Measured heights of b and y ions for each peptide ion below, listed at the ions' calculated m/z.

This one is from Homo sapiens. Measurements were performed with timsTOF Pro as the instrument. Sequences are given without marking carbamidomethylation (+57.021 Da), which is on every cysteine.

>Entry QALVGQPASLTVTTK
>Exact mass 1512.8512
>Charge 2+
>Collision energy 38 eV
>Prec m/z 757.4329
1201.68, 50 y_12
1102.61, 52 y_11
1045.59, 4 y_10
917.53, 100 y_9
820.48, 25 y_8
749.44, 21 y_7
662.41, 47 y_6
597.34, 34 b_6
448.28, 33 y_4
412.26, 21 b_4
349.21, 49 y_3
313.19, 49 b_3
200.10, 68 b_2

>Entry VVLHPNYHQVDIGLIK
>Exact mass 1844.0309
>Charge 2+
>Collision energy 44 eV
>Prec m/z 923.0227
1472.76, 43 b_13
1415.74, 24 b_12
1396.76, 25 y_12
1302.66, 50 b_11
1299.71, 67 y_11
1088.56, 29 b_9
1022.60, 34 y_9
885.54, 62 y_8
823.45, 38 b_7
757.48, 61 y_7
660.38, 50 b_6
658.41, 43 y_6
546.34, 95 b_5
543.39, 86 y_5
449.29, 85 b_4
430.30, 100 y_4
373.28, 45 y_3
312.23, 63 b_3

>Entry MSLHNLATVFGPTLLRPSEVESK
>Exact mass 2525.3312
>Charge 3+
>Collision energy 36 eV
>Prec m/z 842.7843
1029.57, 84 y_19++
972.54, 58 y_18++
780.43, 100 y_14++
775.38, 64 y_7
583.27, 55 b_5

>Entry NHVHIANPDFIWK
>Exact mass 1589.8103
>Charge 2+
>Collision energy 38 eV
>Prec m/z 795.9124
1444.71, 10 b_12
1240.65, 43 y_10
1103.59, 39 y_9
998.48, 31 b_9
990.50, 27 y_8
805.42, 52 y_6
786.40, 46 b_7
708.37, 30 y_5
672.36, 45 b_6
601.32, 100 b_5
593.34, 55 y_4
488.24, 44 b_4
333.19, 30 y_2

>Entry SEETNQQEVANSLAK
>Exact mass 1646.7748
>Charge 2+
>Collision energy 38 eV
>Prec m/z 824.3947
1431.71, 16 y_13
1302.66, 30 y_12
1201.62, 16 y_11
1116.48, 39 b_10
1087.57, 13 y_10
1045.44, 27 b_9
959.52, 35 y_9
946.37, 36 b_8
831.46, 43 y_8
817.33, 27 b_7
702.41, 17 y_7
689.27, 38 b_6
603.35, 87 y_6
561.22, 30 b_5
532.31, 47 y_5
447.17, 21 b_4
418.27, 37 y_4
346.12, 33 b_3
331.23, 100 y_3

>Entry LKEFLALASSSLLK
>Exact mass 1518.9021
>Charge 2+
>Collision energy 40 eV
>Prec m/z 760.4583
1373.80, 15 b_13
1278.73, 31 y_12
1149.69, 19 y_11
1147.64, 27 b_11
1060.60, 11 b_10
1002.62, 47 y_10
889.54, 80 y_9
886.54, 54 b_8
818.50, 36 y_8
815.50, 78 b_7
705.41, 51 y_7
702.42, 55 b_6
634.38, 100 y_6
631.38, 33 b_5
547.34, 17 y_5
518.30, 53 b_4
460.31, 37 y_4
371.23, 89 b_3

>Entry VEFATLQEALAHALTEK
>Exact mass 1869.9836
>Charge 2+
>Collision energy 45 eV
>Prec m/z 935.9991
1642.88, 13 y_15
1495.81, 16 y_14
1424.77, 26 y_13
1323.73, 51 y_12
1310.67, 15 b_12
1210.64, 80 y_11
1102.58, 28 b_10
1082.58, 29 y_10
989.49, 26 b_9
953.54, 44 y_9
918.46, 50 b_8
882.50, 46 y_8
789.41, 19 b_7
769.42, 33 y_7
698.38, 40 y_6
661.36, 30 b_6
561.32, 100 y_5
548.27, 62 b_5
490.29, 31 y_4
447.22, 30 b_4
377.20, 23 y_3
376.19, 51 b_3
229.12, 29 b_2